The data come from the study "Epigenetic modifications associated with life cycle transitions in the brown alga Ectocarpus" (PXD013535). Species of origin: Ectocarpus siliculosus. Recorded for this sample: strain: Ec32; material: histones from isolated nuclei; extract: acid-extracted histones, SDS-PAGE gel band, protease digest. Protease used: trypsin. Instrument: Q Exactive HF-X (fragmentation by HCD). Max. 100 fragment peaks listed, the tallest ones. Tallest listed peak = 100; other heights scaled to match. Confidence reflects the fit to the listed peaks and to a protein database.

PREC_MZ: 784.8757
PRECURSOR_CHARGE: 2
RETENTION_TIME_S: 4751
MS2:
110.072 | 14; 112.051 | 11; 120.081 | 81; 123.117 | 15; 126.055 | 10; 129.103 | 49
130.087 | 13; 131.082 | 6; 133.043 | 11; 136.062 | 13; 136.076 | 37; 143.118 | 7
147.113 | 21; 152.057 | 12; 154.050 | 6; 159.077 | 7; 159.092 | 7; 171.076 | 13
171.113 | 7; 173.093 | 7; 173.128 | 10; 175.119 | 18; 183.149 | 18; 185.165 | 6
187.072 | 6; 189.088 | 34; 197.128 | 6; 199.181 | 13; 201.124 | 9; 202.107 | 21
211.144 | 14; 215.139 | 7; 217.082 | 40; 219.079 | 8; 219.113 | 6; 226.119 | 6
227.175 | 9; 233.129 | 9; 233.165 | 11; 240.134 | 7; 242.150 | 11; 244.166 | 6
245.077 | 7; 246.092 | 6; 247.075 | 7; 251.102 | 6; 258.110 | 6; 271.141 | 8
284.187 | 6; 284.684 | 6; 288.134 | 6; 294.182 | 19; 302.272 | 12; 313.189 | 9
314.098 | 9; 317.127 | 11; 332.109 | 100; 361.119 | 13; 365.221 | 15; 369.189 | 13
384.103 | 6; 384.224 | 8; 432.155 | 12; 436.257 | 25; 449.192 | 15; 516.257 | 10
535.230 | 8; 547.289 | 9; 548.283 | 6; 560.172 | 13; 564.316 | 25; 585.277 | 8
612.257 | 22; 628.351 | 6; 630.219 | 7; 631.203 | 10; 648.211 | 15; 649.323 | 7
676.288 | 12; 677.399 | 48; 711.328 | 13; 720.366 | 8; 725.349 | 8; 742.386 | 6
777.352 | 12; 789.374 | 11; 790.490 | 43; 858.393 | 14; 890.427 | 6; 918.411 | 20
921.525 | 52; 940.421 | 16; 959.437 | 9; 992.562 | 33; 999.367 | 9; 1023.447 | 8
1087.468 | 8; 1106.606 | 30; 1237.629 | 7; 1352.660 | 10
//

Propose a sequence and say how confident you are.
SEDMNAMIIQAAFK [99%]

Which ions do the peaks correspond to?
120.081 [immonium F], 129.103 [y1-H2O+], 130.087 [y1-NH3+], 147.113 [y1+], 189.088 [a2+], 199.181 [II-CO internal], 217.082 [b2+], 219.079 [DM-CO internal], 219.113 [AF internal], 227.175 [II internal], 242.150 [IQ internal], 245.077 [ED internal], 246.092 [MN internal], 247.075 [DM internal], 271.141 [QAA internal], 294.182 [y2+], 313.189 [IQA internal], 314.098 [b3-H2O+], 317.127 [MNA internal], 332.109 [b3+], 361.119 [DMN internal], 365.221 [y3+], 384.224 [IQAA internal], 432.155 [DMNA internal], 436.257 [y4+], 547.289 [y5-NH3+], 560.172 [b5-NH3+], 564.316 [y5+], 630.219 [b6-H2O+], 631.203 [b6-NH3+], 677.399 [y6+], 790.490 [y7+], 921.525 [y8+], 992.562 [y9+], 1106.606 [y10+]

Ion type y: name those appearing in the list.
y1, y2, y3, y4, y5, y6, y7, y8, y9 and y10.

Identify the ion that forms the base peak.
The peak at m/z 332.109 comes from b3+, that is, the first 3 residues (SED), charge 1+.

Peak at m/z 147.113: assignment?
m/z 147.113 corresponds to y1+, i.e. the last residue (K), charge 1+.